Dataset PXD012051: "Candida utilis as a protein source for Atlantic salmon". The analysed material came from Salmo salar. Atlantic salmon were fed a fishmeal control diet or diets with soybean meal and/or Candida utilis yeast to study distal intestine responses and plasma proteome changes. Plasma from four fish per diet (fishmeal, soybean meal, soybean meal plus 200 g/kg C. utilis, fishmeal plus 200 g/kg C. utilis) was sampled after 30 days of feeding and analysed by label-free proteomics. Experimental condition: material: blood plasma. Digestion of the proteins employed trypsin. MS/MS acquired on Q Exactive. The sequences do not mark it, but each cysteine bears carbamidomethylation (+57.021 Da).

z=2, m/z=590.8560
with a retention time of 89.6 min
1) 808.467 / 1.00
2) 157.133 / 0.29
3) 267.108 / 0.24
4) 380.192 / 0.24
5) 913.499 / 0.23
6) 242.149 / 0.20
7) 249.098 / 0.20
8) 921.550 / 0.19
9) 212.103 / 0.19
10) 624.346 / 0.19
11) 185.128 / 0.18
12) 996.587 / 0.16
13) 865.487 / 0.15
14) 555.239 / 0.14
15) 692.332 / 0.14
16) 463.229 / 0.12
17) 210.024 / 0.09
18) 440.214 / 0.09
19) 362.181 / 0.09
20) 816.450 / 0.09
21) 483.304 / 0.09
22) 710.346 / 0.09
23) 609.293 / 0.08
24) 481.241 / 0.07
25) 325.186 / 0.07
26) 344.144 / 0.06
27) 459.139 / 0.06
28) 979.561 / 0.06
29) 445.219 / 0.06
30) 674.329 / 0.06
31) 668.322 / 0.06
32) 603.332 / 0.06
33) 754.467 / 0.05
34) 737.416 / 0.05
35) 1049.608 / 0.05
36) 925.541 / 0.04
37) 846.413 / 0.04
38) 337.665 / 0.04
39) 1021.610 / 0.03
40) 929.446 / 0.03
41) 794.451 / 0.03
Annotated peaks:
157.133: a2
185.128: b2
242.149: y2-18
483.304: b5
808.467: b8
921.550: b9
925.541: y8
979.561: y9-17
996.587: y9
1021.610: a10
1049.608: b10
Proposed peptides: {"ALAARPLDIQL": "secure, 99%"}
Mods: none
Precursor mass error: -0.1 ppm
Intensity explained: 43%
Bonds covered: 6 of 10
Species: Salmo salar
Observed mass: 1179.697 Da